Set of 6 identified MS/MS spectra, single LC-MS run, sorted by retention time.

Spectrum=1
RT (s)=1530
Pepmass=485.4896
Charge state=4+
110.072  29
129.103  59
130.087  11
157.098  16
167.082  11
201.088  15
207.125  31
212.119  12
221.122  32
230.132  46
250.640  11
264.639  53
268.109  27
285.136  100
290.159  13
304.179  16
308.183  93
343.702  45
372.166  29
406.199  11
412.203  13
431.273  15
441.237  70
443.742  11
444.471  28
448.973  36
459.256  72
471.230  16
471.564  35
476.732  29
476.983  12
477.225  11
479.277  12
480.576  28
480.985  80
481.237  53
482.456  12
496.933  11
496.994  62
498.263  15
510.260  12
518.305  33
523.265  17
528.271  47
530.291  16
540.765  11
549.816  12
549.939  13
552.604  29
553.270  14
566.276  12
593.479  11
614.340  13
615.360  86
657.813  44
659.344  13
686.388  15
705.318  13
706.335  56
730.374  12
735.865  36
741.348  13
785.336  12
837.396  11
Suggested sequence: RFHSPPDKDEAEAPSQK
Confidence in the match: 99%
Also possible: none
Mods: none
Calculated monoisotopic mass: 1937.9232 Da
Share of listed intensity explained: 51%
Protein: DNA repair protein XRCC1 (XRCC1, P18887)
Residues: 148-164
Labelled peaks: 110.072 = Imm-H | 129.103 = y1-H2O | 130.087 = y1-NH3 | 201.088 = int. EA | 212.119 = b3-H2O++ | 221.122 = b3++ | 230.132 = y4++ | 264.639 = b4++ | 285.136 = int. FH | 304.179 = b2 | 372.166 = int. FHS | 441.237 = b3 | 459.256 = y4 | 471.230 = y13+++ | 480.985 = p-H2O++++ | 481.237 = p-NH3++++ | 510.260 = b4-H2O | 528.271 = b4 | 530.291 = y5 | 540.765 = b9++ | 657.813 = y12++ | 659.344 = y6 | 705.318 = b12++ | 706.335 = y13++ | 730.374 = y7 | 741.348 = y14-NH3++ | 837.396 = b7

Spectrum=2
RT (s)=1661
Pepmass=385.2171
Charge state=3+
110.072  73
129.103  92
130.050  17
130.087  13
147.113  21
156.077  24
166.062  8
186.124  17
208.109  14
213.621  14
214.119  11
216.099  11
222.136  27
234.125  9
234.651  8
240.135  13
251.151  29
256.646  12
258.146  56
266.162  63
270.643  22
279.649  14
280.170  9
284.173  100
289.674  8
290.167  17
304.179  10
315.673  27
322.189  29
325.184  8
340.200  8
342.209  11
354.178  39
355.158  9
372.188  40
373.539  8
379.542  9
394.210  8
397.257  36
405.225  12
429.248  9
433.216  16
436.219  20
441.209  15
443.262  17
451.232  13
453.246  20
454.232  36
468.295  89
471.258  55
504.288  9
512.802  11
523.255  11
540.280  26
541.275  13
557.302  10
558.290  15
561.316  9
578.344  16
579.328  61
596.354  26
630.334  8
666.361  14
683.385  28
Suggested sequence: EKNVSQAIHK
Confidence in the match: 99%
Also possible: none
Mods: none
Calculated monoisotopic mass: 1152.6251 Da
Share of listed intensity explained: 75%
Protein: DNA polymerase beta (POLB, P06746)
Residues: 26-35
Labelled peaks: 110.072 = Imm-H | 129.103 = y1-H2O | 130.087 = y1-NH3 | 147.113 = y1 | 186.124 = int. NV-CO | 214.119 = int. NV | 216.099 = int. SQ | 234.651 = y4++ | 240.135 = b2-H2O | 251.151 = int. IH | 258.146 = b2 | 266.162 = y2-H2O | 270.643 = b5-H2O++ | 279.649 = b5++ | 284.173 = y2 | 290.167 = y5-NH3++ | 322.189 = int. AIH | 354.178 = b3-H2O | 372.188 = b3 | 379.542 = p-NH3+++ | 397.257 = y3 | 429.248 = int. KNVS | 443.262 = a4 | 453.246 = b4-H2O | 454.232 = b4-NH3 | 468.295 = y4 | 471.258 = b4 | 504.288 = y9-NH3++ | 512.802 = y9++ | 540.280 = b5-H2O | 558.290 = b5 | 579.328 = y5-NH3 | 596.354 = y5 | 666.361 = y6-NH3 | 683.385 = y6

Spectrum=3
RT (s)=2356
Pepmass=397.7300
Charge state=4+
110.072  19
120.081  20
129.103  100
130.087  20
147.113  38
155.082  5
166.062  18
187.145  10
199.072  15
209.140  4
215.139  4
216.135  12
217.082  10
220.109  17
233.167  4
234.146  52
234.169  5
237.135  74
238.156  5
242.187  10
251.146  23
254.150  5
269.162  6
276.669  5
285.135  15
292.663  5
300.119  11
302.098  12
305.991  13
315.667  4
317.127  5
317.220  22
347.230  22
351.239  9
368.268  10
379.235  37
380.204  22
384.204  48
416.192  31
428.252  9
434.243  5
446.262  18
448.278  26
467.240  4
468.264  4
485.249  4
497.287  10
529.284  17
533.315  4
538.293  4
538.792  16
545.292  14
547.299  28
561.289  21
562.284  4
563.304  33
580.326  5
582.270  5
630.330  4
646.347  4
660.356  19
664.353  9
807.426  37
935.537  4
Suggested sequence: IGPSAARKFVDEGIK
Confidence in the match: 99%
Also possible: none
Mods: none
Calculated monoisotopic mass: 1586.8780 Da
Share of listed intensity explained: 34%
Protein: DNA polymerase beta (POLB, P06746)
Residues: 106-120
Labelled peaks: 120.081 = Imm-F | 129.103 = y1-H2O | 130.087 = y1-NH3 | 147.113 = y1 | 242.187 = y2-H2O | 302.098 = int. DEG | 317.220 = y3 | 428.252 = y4-H2O | 446.262 = y4 | 468.264 = y8++ | 561.289 = y5 | 563.304 = b11-NH3++ | 660.356 = y6 | 807.426 = y7

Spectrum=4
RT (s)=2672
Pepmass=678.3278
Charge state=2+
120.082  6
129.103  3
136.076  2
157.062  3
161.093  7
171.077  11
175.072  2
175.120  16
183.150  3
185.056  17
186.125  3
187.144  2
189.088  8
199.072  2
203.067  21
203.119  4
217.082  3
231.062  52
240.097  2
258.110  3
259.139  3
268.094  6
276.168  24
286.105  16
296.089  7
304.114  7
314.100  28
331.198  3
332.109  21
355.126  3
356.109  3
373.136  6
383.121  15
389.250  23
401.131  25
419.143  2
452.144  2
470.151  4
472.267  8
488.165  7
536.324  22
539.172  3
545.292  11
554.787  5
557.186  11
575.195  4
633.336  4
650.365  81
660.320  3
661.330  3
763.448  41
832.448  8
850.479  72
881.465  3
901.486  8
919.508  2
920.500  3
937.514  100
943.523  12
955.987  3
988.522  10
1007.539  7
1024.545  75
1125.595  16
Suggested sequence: DDTSSSINFLTR
Confidence in the match: 99%
Also possible: none
Mods: none
Calculated monoisotopic mass: 1354.6365 Da
Share of listed intensity explained: 78%
Protein: DNA polymerase beta (POLB, P06746)
Residues: 91-102
Labelled peaks: 120.082 = Imm-F | 157.062 = int. SS-H2O | 161.093 = int. TS-CO | 171.077 = int. TS-H2O | 175.072 = int. SS | 175.120 = y1 | 189.088 = int. TS | 199.072 = int. DT-H2O | 203.067 = a2 | 217.082 = int. DT | 231.062 = b2 | 259.139 = y2-NH3 | 276.168 = y2 | 304.114 = a3 | 314.100 = b3-H2O | 332.109 = b3 | 389.250 = y3 | 401.131 = b4-H2O | 419.143 = b4 | 488.165 = b5-H2O | 536.324 = y4 | 554.787 = y10-NH3++ | 575.195 = b6-H2O | 633.336 = y5-NH3 | 650.365 = y5 | 763.448 = y6 | 850.479 = y7 | 919.508 = y8-H2O | 937.514 = y8 | 1024.545 = y9 | 1125.595 = y10

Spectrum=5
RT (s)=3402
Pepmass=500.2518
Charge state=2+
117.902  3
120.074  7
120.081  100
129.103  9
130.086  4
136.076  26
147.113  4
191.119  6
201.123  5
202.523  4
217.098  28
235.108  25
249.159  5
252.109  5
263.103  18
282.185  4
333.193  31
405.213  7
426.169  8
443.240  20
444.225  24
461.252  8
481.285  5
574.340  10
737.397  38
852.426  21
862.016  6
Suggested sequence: FDYIQWK
Confidence in the match: 99%
Also possible: none
Mods: none
Calculated monoisotopic mass: 998.4862 Da
Share of listed intensity explained: 82%
Protein: DNA polymerase beta (POLB, P06746)
Residues: 320-326
Labelled peaks: 120.081 = Imm-F | 129.103 = y1-H2O | 130.086 = y1-NH3 | 136.076 = Imm-Y | 147.113 = y1 | 235.108 = a2 | 263.103 = b2 | 333.193 = y2 | 405.213 = int. YIQ | 426.169 = b3 | 443.240 = y3-H2O | 444.225 = y3-NH3 | 461.252 = y3 | 574.340 = y4 | 737.397 = y5 | 852.426 = y6

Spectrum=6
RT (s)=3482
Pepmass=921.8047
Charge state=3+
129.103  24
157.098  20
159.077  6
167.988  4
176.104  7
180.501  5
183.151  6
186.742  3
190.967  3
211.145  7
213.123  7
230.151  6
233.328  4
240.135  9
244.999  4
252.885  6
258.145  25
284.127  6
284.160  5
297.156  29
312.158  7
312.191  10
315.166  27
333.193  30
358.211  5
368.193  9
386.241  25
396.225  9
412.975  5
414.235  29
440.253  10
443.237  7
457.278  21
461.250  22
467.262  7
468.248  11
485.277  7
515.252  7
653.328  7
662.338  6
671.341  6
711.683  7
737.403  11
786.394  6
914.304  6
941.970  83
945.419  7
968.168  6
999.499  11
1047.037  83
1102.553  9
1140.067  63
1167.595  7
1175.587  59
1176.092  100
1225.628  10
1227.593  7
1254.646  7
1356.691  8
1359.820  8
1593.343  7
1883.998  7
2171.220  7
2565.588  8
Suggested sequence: GVTGVAGEPLPVDSEKDIFDYIQWK
Confidence in the match: 99%
Also possible: none
Mods: none
Calculated monoisotopic mass: 2762.3803 Da
Share of listed intensity explained: 78%
Protein: DNA polymerase beta (POLB, P06746)
Residues: 302-326
Labelled peaks: 129.103 = a2 | 157.098 = b2 | 159.077 = int. TG | 183.151 = int. PL-CO | 211.145 = int. PL | 230.151 = a3 | 240.135 = b3-H2O | 258.145 = b3 | 284.127 = int. GEP | 297.156 = b4-H2O | 312.158 = int. PVD | 315.166 = b4 | 333.193 = y2 | 386.241 = a5 | 396.225 = b5-H2O | 414.235 = b5 | 457.278 = a6 | 461.250 = y3 | 467.262 = b6-H2O | 485.277 = b6 | 653.328 = b8-H2O | 671.341 = b8 | 737.403 = y5 | 786.394 = y12++ | 941.970 = y15++ | 999.499 = y7 | 1047.037 = y17++ | 1102.553 = y18-H2O++ | 1140.067 = y19++ | 1175.587 = y20++ | 1176.092 = y20++ M+1 | 1227.593 = y9

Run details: The sample originates from Homo sapiens. The peptide ions were fragmented by HCD.